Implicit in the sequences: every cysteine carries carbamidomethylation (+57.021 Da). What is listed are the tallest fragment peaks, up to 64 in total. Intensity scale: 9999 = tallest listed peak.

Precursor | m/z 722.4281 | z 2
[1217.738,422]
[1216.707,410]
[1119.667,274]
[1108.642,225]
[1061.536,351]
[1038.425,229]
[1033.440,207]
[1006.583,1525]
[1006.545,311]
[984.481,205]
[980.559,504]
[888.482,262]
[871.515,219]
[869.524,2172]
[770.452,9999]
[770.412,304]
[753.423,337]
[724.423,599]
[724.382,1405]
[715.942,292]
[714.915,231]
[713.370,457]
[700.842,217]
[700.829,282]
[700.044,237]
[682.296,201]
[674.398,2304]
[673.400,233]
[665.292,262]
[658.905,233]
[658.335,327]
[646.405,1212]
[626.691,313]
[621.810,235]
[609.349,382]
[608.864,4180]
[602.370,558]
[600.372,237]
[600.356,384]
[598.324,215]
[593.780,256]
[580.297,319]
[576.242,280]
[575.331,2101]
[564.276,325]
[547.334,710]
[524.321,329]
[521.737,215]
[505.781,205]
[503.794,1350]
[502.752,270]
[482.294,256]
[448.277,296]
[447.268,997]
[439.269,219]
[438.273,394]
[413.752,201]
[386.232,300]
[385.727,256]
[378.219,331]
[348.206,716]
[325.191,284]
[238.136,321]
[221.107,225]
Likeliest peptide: AGVPIHVPALTVNR
Confidence in the match: 99%
Elemental formula: C65H110N20O17
Bond coverage: 7 of 13
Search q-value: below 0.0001
From protein: 3-ketoacyl-CoA thiolase, mitochondrial (EDS130_LOCUS19414, A0A814N887)
Location: 77-90
Peaks accounted for:
770.452	y7
608.864	y11^2
674.398	b7
869.524	y8
575.331	b6
1006.583	y9
503.794	y9^2
646.405	a7
348.206	int(PIH)
547.334	a6
602.370	y5
1216.707	y11
438.273	b5
600.356	y11-NH3^2
753.423	y7-NH3
386.232	b8^2
325.191	b4
1119.667	y10
385.727	y7^2
673.400	y6

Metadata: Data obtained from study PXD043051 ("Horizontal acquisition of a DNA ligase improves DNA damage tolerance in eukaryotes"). Biological source: Adineta vaga. Sample details: material: whole animal soluble protein extract. Digestion enzyme: trypsin. Instrument for these spectra: timsTOF Pro.